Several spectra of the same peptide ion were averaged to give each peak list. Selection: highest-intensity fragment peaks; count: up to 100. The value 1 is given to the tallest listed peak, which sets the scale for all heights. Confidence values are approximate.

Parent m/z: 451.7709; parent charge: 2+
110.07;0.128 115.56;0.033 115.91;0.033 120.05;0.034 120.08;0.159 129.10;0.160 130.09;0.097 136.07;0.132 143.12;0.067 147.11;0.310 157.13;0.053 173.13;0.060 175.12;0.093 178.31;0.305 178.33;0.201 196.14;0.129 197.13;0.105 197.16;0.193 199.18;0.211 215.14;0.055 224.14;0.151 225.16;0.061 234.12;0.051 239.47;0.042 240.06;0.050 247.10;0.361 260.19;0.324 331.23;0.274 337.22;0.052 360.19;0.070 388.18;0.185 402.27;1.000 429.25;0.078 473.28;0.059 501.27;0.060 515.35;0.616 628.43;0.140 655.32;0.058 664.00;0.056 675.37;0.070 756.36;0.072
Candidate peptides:
* E(-18.01)YLIAALK, probability 99%
Chemical formula: C44H71N9O11 | Calculated mass: 901.5273 Da | Explained intensity: 58% | Protein: Histidinol-phosphate aminotransferase (hisC, P06986) | Location: 277-284 | Organism: Escherichia coli | Order not shown by the fragments: E1-Y2
Explained peaks: 129.10: y1-H2O+; 130.09: y1-NH3+; 136.07: Y immonium; 147.11: y1+; 247.10: a2+; 260.19: y2+; 331.23: y3+; 360.19: a3+; 388.18: b3+; 402.27: y4+; 501.27: b4+; 515.35: y5+; 628.43: y6+

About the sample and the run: organism=Escherichia coli. Note that fragmentation was by HCD.